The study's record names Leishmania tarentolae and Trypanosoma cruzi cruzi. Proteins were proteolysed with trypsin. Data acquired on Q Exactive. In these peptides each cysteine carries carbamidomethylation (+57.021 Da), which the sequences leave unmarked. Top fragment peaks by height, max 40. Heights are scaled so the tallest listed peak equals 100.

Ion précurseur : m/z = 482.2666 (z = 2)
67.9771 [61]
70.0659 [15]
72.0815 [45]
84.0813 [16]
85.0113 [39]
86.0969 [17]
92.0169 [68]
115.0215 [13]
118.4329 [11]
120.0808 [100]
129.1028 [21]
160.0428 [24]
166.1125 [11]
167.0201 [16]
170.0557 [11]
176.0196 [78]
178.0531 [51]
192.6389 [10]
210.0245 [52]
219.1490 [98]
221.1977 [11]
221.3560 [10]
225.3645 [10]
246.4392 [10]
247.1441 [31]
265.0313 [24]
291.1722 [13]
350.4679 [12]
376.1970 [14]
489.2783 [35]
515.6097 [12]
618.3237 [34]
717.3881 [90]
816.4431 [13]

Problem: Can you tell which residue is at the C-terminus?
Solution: Arginine (R).

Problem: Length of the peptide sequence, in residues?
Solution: Residues: 8.

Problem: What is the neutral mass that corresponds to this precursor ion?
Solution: 962.519 Da [(m/z − 1.00728) × 2].

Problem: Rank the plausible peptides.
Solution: FVVELNSR
Conf.: high

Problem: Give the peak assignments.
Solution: 376.1970 [y3]; 489.2783 [y4]; 618.3237 [y5]; 717.3881 [y6]; 816.4431 [y7]; 247.1441 [b2]; 219.1490 [a2]; 72.0815 [imm(V)]; 86.0969 [imm(L/I)]; 120.0808 [imm(F)]